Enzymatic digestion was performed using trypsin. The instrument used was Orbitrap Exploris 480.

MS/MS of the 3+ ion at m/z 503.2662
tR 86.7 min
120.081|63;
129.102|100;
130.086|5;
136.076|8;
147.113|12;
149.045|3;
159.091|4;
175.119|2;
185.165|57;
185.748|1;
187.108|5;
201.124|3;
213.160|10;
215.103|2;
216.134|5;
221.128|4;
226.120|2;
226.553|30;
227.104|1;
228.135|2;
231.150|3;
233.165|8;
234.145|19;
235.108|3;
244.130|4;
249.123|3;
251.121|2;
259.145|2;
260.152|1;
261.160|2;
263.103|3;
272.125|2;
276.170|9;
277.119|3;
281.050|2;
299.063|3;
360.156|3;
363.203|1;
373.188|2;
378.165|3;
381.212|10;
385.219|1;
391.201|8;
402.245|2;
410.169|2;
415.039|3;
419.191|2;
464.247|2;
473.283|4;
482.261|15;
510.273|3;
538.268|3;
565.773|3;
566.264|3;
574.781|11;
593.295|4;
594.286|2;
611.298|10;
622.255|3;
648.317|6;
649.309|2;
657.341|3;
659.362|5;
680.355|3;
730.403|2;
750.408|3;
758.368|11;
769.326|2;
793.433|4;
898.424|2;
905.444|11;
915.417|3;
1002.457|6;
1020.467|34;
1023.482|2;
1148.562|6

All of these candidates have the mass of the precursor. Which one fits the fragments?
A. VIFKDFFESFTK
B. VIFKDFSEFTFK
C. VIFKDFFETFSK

VIFKDFFETFSK, listed as C. Per candidate, the matched b and y ions number 11 for A, 9 for B and 13 for C.

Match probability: 99%
Annotation:
120.081 → Imm-F
129.102 → y1-H2O+
130.086 → y1-NH3+
147.113 → y1+
185.165 → a2+
213.160 → b2+
216.134 → y2-H2O+
221.128 → internal-TF-CO
233.165 → internal-IF-CO
234.145 → y2+
235.108 → internal-FS
244.130 → internal-KD
249.123 → internal-TF
261.160 → internal-IF
263.103 → internal-DF
276.170 → internal-FK
277.119 → internal-FE
360.156 → internal-FET-H2O
363.203 → y3-H2O+
378.165 → internal-FET
381.212 → y3+
410.169 → internal-DFF
464.247 → y4-H2O+
482.261 → y4+
538.268 → internal-FKDF
565.773 → y9-H2O++
566.264 → y9-NH3++
574.781 → y9++
593.295 → y5-H2O+
594.286 → y5-NH3+
611.298 → y5+
648.317 → y10++
750.408 → b6+
758.368 → y6+
905.444 → y7+
1002.457 → y8-H2O+
1020.467 → y8+
1148.562 → y9+